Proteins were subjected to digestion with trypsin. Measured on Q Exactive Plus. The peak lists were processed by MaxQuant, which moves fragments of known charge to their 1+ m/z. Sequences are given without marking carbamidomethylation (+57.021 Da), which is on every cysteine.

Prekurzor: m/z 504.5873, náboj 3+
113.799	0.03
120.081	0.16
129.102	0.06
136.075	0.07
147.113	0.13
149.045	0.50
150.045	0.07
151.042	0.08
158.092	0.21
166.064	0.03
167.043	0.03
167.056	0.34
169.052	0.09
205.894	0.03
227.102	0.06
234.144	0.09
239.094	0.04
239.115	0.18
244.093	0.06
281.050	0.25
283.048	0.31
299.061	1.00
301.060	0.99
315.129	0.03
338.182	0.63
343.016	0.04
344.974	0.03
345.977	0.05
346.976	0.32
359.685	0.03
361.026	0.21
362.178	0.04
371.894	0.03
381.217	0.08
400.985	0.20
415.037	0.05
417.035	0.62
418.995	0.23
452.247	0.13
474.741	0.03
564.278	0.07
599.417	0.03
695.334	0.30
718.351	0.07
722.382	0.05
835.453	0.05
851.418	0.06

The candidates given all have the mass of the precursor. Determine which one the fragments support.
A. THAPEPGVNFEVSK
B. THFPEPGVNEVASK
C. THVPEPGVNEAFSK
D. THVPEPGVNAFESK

Selected: C, THVPEPGVNEAFSK. Matched b and y ions stand at 3 for A, 3 for B, 12 for C and 10 for D.

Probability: 0.99
Fragment annotation: 120.081 (imm. F), 129.102 (y1-18), 147.113 (y1), 234.144 (y2), 239.115 (b2), 315.129 (int NEA), 338.182 (b3), 359.685 (b7^2), 381.217 (y3), 452.247 (y4), 474.741 (y9^2), 564.278 (b5), 695.334 (y6), 718.351 (b7), 851.418 (y8)